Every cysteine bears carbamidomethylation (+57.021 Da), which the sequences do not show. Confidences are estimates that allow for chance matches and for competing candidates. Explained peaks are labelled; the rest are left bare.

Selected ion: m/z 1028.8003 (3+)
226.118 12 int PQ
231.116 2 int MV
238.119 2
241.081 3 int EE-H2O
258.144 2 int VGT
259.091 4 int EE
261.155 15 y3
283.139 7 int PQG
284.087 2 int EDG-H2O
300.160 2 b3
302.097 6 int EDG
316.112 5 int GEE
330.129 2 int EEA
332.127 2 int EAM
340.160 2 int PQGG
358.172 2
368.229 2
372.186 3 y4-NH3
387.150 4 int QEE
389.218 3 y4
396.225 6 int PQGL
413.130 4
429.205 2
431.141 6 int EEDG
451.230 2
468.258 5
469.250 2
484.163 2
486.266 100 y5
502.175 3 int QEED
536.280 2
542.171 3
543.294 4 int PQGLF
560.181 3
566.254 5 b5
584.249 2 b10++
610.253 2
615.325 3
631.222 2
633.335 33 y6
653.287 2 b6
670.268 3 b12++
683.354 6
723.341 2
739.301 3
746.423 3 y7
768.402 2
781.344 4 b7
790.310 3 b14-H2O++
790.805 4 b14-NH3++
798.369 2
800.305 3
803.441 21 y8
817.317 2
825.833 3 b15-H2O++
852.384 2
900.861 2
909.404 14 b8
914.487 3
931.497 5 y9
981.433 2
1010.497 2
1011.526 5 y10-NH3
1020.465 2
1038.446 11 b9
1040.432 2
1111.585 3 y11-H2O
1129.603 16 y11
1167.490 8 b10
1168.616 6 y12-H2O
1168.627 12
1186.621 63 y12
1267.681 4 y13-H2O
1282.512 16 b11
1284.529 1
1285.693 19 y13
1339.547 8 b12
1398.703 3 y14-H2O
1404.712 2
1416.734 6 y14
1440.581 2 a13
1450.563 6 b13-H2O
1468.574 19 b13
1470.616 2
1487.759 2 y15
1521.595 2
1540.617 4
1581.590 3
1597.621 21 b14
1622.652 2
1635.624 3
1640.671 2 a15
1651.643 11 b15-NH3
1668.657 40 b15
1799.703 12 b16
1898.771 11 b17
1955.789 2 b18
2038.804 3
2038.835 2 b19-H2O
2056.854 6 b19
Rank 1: GELEHSQQEEDGEEAMVGTPQGLFPQGGK
Probability correct: 0.99
Modifications: none
Formula: C129H198N36O50S
Error: +0.4 ppm
Cleavages seen: 23 of 28
Order not shown by the fragments: G1-L3, E4-H5, G27-K29

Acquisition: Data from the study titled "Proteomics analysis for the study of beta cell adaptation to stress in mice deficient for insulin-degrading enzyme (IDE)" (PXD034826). Species of origin: Mus musculus. Recorded for this sample: strain: NOD; material: pancreatic islets. The digesting enzyme was trypsin. The instrument in this experiment was timsTOF. Fragments with a clear isotope pattern were recalculated as singly charged ions.